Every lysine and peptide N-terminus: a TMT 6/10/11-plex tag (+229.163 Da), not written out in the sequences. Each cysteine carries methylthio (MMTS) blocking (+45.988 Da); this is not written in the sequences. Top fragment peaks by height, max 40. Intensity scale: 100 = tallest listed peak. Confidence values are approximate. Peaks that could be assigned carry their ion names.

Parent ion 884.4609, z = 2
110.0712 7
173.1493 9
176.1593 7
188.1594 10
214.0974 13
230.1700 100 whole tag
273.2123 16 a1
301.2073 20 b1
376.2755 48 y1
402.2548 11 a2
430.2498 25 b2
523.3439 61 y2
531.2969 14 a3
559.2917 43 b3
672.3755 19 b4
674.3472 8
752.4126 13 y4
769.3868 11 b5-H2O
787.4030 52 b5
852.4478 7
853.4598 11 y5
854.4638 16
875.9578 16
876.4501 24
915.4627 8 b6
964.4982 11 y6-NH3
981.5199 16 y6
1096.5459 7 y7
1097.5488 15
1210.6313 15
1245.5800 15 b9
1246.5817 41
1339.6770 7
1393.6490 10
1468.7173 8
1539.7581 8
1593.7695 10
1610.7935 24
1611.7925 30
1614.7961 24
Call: AQ[Deamidated]EIDQTNDFK - 0.99
PTMs: deamidation on Q2
Elemental formula: C71[13C]8H124N16[15N]2O27
Cleavages seen: 9 of 10
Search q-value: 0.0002
Protein: Isovaleryl-CoA dehydrogenase, mitochondrial (Ivd, Q9JHI5)
Position in protein: 66-76
Protein's organism: Mus musculus
Residues the ladder does not order: N8-D9

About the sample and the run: The specimen is from Mus musculus. Experimental condition: strain: C57BL/6J; material: quadriceps muscle; extract: TiO2 phosphopeptide enrichment (acetyl-lysine flow-through); sex: female; mixed groups: young, aged, aged + Corylin, pooled reference. Protease for the digest: trypsin. MS/MS acquired on Orbitrap Fusion Lumos.